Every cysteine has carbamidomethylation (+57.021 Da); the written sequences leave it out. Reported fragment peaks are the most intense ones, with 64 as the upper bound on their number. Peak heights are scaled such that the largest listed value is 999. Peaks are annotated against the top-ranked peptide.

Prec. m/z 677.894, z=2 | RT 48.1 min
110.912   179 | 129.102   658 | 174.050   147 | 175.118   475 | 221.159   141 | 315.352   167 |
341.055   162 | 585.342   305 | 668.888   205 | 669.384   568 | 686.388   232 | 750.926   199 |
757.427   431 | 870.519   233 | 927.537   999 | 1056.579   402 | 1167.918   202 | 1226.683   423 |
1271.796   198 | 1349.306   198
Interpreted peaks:
y(1) +R: 175.12
y(5): 585.34
y(6) +T: 686.39
y(7) +A: 757.43
y(8) +L: 870.52
y(9) +G: 927.54
y(10) +E: 1056.58
y(12) +GL: 1226.68
b(7): 669.38
parent-H2O^2: 668.89
Best candidate: KGLEGLATNPAKR
Posterior probability: 0.99
Share of listed intensity explained: 65%; Stretches of unproven order: G2-L3, N9-K12

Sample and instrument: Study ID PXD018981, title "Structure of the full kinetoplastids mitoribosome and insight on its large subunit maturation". Species listed for the study: Leishmania tarentolae and Trypanosoma cruzi cruzi. Digestion: trypsin. Mass spectrometer used: Q Exactive.